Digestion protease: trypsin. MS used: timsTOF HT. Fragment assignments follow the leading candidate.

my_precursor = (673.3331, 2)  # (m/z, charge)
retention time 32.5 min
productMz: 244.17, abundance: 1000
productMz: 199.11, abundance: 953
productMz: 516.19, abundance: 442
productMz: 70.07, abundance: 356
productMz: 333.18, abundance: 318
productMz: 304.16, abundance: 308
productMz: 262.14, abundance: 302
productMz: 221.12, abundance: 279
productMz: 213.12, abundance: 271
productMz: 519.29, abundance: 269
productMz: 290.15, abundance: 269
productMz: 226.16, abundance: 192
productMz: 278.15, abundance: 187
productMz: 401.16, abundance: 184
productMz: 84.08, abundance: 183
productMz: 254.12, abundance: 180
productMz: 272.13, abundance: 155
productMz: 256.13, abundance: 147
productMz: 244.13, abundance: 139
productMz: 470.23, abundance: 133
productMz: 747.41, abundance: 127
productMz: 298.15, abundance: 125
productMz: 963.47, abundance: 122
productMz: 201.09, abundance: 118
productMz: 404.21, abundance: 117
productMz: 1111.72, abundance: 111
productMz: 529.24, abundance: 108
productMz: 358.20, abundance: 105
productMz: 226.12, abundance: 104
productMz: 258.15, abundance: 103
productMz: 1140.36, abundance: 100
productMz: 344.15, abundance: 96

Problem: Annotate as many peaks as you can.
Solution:
* 70.07 = imm(P)
* 199.11 = b2+
* 272.13 = int(PSS)
* 278.15 = b3-H2O+
* 333.18 = y3+
* 401.16 = int(PSSE)
* 470.23 = b5+
* 516.19 = int(PSSED)
* 519.29 = y5+
* 747.41 = y7+
* 963.47 = y9+

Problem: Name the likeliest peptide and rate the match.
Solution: PTPSSEDLSVASR - very strong

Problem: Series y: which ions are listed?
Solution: y3, y5, y7 and y9.

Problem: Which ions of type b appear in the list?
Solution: b2 and b5.

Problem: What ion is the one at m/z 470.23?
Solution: Assignment for m/z 470.23: b5+, i.e. the first 5 residues (PTPSS), charge 1+.

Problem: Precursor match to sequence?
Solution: The calculated value is m/z 673.3333, and the resulting error is -0.4 ppm.